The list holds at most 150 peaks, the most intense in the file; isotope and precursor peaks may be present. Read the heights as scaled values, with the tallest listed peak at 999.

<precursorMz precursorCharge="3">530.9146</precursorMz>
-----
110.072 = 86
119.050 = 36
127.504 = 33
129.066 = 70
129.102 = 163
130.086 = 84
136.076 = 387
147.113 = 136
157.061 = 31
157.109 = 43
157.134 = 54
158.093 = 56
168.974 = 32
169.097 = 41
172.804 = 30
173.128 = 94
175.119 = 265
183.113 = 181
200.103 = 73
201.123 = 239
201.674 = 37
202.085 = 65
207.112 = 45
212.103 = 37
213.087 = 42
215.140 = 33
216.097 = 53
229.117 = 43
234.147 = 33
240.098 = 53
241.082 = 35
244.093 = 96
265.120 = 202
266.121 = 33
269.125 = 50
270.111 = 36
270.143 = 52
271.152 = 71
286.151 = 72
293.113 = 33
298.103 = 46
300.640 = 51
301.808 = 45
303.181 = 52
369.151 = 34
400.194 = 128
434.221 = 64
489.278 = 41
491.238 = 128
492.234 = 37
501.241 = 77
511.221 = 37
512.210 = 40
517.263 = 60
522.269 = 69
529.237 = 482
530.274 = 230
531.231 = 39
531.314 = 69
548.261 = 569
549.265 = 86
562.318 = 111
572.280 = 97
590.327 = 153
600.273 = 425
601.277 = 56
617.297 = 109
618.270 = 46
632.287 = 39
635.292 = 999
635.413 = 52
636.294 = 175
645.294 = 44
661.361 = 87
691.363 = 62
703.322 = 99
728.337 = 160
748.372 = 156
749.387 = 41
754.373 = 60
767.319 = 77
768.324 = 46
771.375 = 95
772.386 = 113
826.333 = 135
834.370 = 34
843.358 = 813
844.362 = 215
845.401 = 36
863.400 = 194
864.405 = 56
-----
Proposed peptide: RNEEAQDLSGGMQR 99%
Mods: none | Molecular formula: C61H103N23O25S | Calculated mass: 1589.7216 Da | Intensity explained: 65% | Bonds covered: 12 of 13 | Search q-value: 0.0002 | From protein: Retinal-specific phospholipid-transporting ATPase ABCA4 (Abca4, O35600) | Residues: 1055-1068 | Organism: Mus musculus | Order taken from the database: R1-N2
Peak annotations: 635.292 -> y(6), 843.358 -> b(7), 548.261 -> y(5), 529.237 -> b(4), 600.273 -> b(5), 175.119 -> y(1), 201.123 -> int(LS), 844.362 -> b(7) isotope, 265.120 -> b(4)^2+, 863.400 -> y(8), 183.113 -> int(LS-18), 636.294 -> y(6) isotope, 728.337 -> b(6), 748.372 -> y(7), 826.333 -> b(7)-17, 400.194 -> b(3), 491.238 -> y(4), 572.280 -> a(5), 244.093 -> int(NE), 173.128 -> int(LS-28), 549.265 -> y(5) isotope, 501.241 -> a(4), 200.103 -> int(AQ), 286.151 -> y(2)-17, 271.152 -> b(2), 434.221 -> y(3), 158.093 -> y(1)-17, 601.277 -> b(5) isotope, 864.405 -> y(8) isotope, 216.097 -> int(NE-28), 303.181 -> y(2), 300.640 -> b(5)^2+, 618.270 -> y(6)-17, 157.109 -> y(1)-18, 229.117 -> int(DL), 512.210 -> b(4)-17, 511.221 -> b(4)-18, 845.401 -> y(8)-18

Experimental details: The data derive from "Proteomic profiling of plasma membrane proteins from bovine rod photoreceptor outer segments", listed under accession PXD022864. The study covers Bos taurus and Mus musculus. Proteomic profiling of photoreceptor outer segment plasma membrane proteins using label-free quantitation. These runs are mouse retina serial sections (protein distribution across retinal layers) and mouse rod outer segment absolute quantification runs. Proteolysis was carried out with trypsin. Spectra were recorded on Q Exactive HF using HCD fragmentation.